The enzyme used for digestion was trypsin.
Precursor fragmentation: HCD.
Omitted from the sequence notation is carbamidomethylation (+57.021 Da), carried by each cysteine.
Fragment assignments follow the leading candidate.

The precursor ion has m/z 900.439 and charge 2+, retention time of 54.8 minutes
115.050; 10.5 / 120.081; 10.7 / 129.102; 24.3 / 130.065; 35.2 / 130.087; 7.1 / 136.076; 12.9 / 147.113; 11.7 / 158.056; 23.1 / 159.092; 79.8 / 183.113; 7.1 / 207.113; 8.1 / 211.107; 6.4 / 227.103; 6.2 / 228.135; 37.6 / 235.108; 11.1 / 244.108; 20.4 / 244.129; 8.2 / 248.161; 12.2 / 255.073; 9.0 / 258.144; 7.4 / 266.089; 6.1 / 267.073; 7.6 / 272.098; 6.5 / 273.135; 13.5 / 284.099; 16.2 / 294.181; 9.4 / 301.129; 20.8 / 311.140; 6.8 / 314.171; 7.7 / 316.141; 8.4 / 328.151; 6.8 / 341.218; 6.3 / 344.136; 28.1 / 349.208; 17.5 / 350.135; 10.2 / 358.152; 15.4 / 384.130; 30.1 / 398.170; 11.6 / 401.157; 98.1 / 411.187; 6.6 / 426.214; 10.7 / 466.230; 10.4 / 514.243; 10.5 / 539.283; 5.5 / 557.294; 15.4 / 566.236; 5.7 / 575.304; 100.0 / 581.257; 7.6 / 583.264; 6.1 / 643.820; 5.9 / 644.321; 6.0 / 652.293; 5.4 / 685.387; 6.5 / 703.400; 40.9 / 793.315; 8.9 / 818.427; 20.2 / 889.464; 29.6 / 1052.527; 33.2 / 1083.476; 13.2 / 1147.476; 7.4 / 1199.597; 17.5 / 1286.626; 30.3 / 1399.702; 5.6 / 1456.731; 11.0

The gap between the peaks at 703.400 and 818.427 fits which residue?
Difference 115.027, in line with aspartate (D) (residue mass 115.027).

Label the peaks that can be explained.
147.113,y1
248.161,y2
349.208,y3
575.304,y5
703.400,y6
818.427,y7
889.464,y8
1052.527,y9
1199.597,y10
1286.626,y11
643.820,y11^2+
1399.702,y12
1456.731,y13
158.056,b1
344.136,b2
401.157,b3
514.243,b4
129.102,y1-H2O
130.087,y1-NH3
557.294,y5-H2O
685.387,y6-H2O
384.130,b3-NH3
583.264,b5-H2O
316.141,a2
207.113,internal SF-CO
227.103,internal PE
235.108,internal SF
244.108,internal WG
244.129,internal DK
258.144,internal GLS
311.140,internal FY
328.151,internal PET
350.135,internal YAD
398.170,internal SFY
120.081,imm F
136.076,imm Y
159.092,imm W
644.321,y11^2+ M+1

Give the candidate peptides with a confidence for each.
(carb)-NWGLSFYADKPETTK
ID confidence: 99%

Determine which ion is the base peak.
It is y5 at m/z 575.304: the last 5 residues (PETTK), charge 1+.

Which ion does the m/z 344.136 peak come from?
The peak at m/z 344.136 comes from b2, that is, the first 2 residues (NW), charge 1+.

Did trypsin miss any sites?
It has none.

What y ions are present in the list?
y1, y2, y3, y5, y6, y7, y8, y9, y10, y11, y12 and y13.